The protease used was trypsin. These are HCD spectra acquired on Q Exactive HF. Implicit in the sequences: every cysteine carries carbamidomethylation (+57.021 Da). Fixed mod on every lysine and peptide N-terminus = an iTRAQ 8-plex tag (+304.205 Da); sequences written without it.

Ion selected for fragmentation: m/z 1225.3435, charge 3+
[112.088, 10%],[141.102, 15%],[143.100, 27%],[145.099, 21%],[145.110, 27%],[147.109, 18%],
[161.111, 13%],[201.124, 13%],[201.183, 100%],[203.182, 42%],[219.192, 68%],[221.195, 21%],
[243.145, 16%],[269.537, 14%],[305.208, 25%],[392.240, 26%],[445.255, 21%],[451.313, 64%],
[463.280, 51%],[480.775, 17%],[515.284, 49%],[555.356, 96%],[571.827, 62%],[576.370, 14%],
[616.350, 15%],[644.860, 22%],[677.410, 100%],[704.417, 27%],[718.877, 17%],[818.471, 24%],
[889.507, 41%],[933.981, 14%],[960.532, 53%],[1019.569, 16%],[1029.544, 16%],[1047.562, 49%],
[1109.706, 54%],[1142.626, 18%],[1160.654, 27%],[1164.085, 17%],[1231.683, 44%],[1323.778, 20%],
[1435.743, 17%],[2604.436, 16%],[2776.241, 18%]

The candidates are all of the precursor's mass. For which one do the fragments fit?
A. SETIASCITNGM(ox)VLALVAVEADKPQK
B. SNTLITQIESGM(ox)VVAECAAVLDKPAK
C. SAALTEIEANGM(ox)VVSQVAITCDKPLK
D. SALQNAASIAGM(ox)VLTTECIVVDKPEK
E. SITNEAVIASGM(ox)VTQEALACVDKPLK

(D)
b and y ions with a match: 2 for A, 2 for B, 3 for C, 15 for D and 3 for E.

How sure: almost certain, 99%
Peak labels: 677.410: y3 | 555.356: y4^2 | 451.313: y1 | 1109.706: y4 | 960.532: b7 | 463.280: b2 | 1047.562: b8 | 1231.683: b10 | 889.507: b6 | 704.417: b4 | 1160.654: b9 | 392.240: b1 | 305.208: whole tag | 818.471: b5 | 1323.778: y6 | 1142.626: b9-H2O | 1435.743: b12 | 1029.544: b8-H2O | 1019.569: a8 | 576.370: b3